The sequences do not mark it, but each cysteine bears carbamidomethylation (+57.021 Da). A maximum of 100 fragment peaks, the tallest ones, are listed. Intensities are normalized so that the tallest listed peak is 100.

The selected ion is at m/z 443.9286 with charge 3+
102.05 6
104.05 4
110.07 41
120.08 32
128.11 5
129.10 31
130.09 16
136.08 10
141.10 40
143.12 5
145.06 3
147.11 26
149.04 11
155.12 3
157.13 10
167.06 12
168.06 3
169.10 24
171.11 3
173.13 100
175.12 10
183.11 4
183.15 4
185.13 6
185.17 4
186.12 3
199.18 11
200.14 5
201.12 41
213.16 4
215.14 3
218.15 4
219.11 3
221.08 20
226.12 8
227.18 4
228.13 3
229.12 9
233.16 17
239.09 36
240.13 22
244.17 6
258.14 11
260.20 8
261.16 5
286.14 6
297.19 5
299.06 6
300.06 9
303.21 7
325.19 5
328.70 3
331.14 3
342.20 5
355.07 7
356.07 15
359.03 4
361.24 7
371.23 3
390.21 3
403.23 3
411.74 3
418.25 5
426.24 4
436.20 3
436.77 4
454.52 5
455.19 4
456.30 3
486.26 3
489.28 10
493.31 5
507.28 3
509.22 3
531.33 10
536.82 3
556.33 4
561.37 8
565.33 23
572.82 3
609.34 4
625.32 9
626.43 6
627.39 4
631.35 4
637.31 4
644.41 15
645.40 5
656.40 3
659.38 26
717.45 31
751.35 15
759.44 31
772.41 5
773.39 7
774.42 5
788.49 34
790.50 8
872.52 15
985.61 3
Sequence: SIGSLLDLIDRK
Estimated confidence: 99%
Not ruled out: none
Modifications: none
Formula: C58H104N16O19
Precursor error: -1.8 ppm
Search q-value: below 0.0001
Fragment annotation:
ion	m/z
y1	147.11
y2	303.21
y3	418.25
y4	531.33
y5	644.41
y6	759.44
y7	872.52
y7(2+)	436.77
y8	985.61
y8(2+)	493.31
y9(2+)	536.82
y10(2+)	565.33
b2	201.12
b3	258.14
y1-H2O	129.10
y1-NH3	130.09
y5-NH3	627.39
y10-H2O(2+)	556.33
b2-H2O	183.11
b3-H2O	240.13
a2	173.13
internal LLD	342.20
internal IGSL	371.23

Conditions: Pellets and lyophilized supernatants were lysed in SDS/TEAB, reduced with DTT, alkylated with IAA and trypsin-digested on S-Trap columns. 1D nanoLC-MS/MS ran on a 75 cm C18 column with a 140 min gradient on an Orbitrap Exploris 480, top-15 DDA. Protein digestion was performed with trypsin. Spectra were recorded on Orbitrap Exploris 480 using HCD fragmentation.